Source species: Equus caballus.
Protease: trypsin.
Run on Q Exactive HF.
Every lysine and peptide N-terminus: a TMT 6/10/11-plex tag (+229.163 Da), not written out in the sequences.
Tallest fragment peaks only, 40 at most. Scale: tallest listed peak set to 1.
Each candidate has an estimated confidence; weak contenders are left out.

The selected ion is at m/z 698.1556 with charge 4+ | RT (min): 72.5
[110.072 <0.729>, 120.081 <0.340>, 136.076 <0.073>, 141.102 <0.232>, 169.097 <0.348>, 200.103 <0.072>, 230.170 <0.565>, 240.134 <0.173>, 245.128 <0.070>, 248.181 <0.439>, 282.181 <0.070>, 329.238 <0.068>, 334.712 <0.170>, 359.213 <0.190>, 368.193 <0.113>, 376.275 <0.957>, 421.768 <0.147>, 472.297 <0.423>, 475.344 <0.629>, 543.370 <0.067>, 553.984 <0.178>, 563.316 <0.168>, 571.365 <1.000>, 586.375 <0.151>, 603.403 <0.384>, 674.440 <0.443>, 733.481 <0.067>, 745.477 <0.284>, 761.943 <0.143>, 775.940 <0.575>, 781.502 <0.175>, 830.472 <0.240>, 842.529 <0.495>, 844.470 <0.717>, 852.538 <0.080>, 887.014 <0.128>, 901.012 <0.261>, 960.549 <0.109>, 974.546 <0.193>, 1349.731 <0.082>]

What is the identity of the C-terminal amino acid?
It is lysine (K).

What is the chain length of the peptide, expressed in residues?
21 residues in total.

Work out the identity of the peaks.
[(376.275, "y1 +K"), (475.344, "y2 +V"), (603.403, "y3 +Q"), (674.440, "y4 +A"), (745.477, "y5 +A"), (842.529, "y6 +P"), (421.768, "y6(2+)"), (359.213, "b1 +E"), (472.297, "b2 +L"), (571.365, "b3 +V"), (781.502, "b5 +PI"), (852.538, "b6 +A"), (775.940, "b12(2+)"), (844.470, "b13(2+) +H"), (563.316, "b13(3+)"), (901.012, "b14(2+) +L"), (974.546, "b15(2+) +F"), (586.375, "y3-17"), (543.370, "a3"), (141.102, "internal PA-28"), (169.097, "internal PA"), (200.103, "internal AQ"), (240.134, "internal PAA"), (245.128, "internal FP"), (282.181, "internal PIA"), (368.193, "internal PAAQ"), (110.072, "imm H"), (120.081, "imm F"), (230.170, "whole tag")]

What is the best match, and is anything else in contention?
ELVPIAAQVDREHLFPAAQVK (99%)

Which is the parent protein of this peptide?
Short-chain specific acyl-CoA dehydrogenase, mitochondrial (ACADS, A0A3Q2H021), residues 52 to 72.

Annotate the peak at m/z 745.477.
What appears at m/z 745.477 is y5, namely the last 5 residues (AAQVK), charge 1+.

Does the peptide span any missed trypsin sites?
1 altogether: after R11.